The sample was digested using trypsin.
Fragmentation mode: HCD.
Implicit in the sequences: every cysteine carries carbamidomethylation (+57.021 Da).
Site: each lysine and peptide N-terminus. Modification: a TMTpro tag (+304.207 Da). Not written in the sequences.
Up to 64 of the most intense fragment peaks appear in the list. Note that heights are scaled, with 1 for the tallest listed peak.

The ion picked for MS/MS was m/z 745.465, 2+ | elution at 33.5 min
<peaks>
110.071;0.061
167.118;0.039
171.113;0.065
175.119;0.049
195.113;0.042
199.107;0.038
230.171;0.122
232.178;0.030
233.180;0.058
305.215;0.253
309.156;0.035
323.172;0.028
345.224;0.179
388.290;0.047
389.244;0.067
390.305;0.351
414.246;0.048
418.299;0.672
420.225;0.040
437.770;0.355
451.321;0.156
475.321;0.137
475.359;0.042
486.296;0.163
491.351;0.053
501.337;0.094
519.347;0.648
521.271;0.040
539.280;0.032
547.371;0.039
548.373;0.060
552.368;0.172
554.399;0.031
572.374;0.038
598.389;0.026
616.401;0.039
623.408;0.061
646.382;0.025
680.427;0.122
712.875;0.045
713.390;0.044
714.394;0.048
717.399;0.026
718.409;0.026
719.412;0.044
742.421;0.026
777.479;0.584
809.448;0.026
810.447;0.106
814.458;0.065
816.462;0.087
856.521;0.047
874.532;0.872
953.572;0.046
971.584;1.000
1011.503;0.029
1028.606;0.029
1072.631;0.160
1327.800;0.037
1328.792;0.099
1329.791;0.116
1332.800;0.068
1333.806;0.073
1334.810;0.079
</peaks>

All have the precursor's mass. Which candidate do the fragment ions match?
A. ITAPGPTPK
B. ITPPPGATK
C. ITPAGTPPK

Chosen: B (ITPPPGATK). Matching the b and y ions to the spectrum gives 7 for A, 14 for B and 10 for C.

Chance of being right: 0.99
Assigned peaks: 451.321 (y1), 552.368 (y2), 623.408 (y3), 680.427 (y4), 777.479 (y5), 389.244 (y5^2), 874.532 (y6), 437.770 (y6^2), 971.584 (y7), 486.296 (y7^2), 1072.631 (y8), 418.299 (b1), 519.347 (b2), 616.401 (b3), 856.521 (y6-18), 953.572 (y7-18), 501.337 (b2-18), 598.389 (b3-18), 390.305 (a1), 491.351 (a2), 167.118 (PP-28 internal), 171.113 (TP-28 internal), 195.113 (PP internal), 199.107 (TP internal), 323.172 (PPGA internal), 420.225 (PPPGA internal), 521.271 (PPPGAT internal), 305.215 (whole tag)